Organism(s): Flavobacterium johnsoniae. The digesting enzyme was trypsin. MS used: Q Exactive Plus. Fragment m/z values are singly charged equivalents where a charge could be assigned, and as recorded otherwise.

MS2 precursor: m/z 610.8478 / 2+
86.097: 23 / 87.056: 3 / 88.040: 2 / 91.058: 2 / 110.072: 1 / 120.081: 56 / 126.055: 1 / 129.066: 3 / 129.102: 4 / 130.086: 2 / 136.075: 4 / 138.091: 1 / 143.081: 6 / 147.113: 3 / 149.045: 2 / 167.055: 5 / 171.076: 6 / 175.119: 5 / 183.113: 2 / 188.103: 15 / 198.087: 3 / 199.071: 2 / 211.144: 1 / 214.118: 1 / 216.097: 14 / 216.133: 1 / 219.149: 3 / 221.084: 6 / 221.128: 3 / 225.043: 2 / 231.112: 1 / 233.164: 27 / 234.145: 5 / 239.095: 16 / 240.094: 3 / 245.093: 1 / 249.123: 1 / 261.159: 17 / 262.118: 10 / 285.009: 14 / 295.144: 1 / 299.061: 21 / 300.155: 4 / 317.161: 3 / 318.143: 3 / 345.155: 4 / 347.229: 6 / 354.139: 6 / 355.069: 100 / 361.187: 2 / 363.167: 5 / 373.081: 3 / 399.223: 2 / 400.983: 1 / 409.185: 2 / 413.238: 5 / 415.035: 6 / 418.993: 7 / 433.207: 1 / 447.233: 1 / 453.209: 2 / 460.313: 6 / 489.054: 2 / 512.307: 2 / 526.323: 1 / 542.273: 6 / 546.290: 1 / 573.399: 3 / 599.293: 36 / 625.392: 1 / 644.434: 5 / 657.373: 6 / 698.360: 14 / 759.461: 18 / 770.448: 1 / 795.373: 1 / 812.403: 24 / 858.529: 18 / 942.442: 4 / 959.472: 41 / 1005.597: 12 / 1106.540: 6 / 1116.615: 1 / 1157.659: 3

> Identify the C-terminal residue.
Lysine, written K.

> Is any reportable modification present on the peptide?
Modifications to report: none.

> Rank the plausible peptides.
NTFVDALLLSK
How sure: secure, 99%

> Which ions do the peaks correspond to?
147.11: y1 +K, 234.15: y2 +S, 347.23: y3 +L, 460.31: y4 +L, 573.40: y5 +L, 644.43: y6 +A, 759.46: y7 +D, 858.53: y8 +V, 1005.60: y9 +F, 216.10: b2 +NT, 363.17: b3 +F, 129.10: y1-18, 130.09: y1-17, 216.13: y2-18, 198.09: b2-18, 199.07: b2-17, 345.16: b3-18, 87.06: a1, 188.10: a2, 300.16: int(DAL), 399.22: int(VDAL), 413.24: int(DALL), 433.21: int(FVDA), 86.10: imm L/I, 88.04: imm D, 120.08: imm F

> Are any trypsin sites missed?
No missed cleavages.

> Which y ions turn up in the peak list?
y1, y2, y3, y4, y5, y6, y7, y8 and y9.

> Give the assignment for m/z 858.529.
The m/z 858.529 peak is y8, meaning the last 8 residues (VDALLLSK), charge 1+.

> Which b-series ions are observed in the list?
b2 and b3.